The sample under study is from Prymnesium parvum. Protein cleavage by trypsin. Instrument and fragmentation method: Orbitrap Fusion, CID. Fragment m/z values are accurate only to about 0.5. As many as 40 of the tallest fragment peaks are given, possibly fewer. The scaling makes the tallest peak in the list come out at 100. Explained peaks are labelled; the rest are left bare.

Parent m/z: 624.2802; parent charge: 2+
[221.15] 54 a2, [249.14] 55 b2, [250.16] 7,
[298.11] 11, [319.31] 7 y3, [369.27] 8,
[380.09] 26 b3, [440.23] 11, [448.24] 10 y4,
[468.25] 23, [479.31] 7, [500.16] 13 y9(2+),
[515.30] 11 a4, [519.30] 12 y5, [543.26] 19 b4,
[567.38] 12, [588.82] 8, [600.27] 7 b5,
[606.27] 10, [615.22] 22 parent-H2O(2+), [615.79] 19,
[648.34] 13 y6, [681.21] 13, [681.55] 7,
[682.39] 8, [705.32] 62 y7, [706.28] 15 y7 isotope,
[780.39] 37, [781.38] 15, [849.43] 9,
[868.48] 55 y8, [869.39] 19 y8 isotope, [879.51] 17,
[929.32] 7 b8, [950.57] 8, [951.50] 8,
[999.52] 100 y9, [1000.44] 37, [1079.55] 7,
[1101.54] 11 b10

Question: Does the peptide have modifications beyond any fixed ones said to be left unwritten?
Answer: No, none to report.

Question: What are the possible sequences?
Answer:
1. TFMYGEAEATK (very strong)

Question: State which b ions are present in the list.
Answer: b2, b3, b4, b5, b8 and b10.

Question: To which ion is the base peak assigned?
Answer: That's y9 at m/z 999.52, in other words the last 9 residues (MYGEAEATK), charge 1+.

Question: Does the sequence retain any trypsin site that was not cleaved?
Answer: The peptide contains none.